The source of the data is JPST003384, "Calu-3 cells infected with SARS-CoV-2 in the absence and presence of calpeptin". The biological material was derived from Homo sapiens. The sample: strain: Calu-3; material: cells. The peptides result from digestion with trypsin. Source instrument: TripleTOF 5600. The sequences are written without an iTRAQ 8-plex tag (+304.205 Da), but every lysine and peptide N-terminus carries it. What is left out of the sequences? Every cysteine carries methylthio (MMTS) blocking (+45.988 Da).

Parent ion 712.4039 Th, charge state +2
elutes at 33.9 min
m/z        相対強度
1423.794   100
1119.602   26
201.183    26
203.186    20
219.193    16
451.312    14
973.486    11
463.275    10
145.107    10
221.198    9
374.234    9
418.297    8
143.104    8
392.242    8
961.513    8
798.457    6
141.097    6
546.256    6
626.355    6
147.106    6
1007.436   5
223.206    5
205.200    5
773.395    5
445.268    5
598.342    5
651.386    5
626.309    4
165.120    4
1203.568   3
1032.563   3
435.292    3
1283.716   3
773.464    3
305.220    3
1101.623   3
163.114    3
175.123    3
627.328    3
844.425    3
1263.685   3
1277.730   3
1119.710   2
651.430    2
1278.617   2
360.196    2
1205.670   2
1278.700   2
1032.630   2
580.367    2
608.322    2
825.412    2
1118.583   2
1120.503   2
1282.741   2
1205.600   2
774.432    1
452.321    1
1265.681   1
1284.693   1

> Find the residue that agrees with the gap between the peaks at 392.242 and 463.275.
Between the peaks lies a gap of 71.033, matching alanine (A), for which the residue mass is 71.037.

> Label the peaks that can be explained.
451.312 -> y_1+ +K, 580.367 -> y_2+ +E, 651.386 -> y_3+ +A, 798.457 -> y_4+ +F, 961.513 -> y_5+ +Y, 1032.563 -> y_6+ +A, 392.242 -> b_1+ +S, 463.275 -> b_2+ +A, 626.355 -> b_3+ +Y, 773.395 -> b_4+ +F, 973.486 -> b_6+ +AE, 445.268 -> b_2-H2O+, 608.322 -> b_3-H2O+, 435.292 -> a_2+, 598.342 -> a_3+, 1423.794 -> parent+

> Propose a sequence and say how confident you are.
SAYFAEK
Probability: 99%
Next best: none close

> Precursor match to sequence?
Error -2.5 ppm vs. calculated m/z 712.4057.

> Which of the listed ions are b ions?
b1, b2, b3, b4 and b6.

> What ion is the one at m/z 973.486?
m/z 973.486 is labelled b_6+, which refers to the first 6 residues (SAYFAE), charge 1+.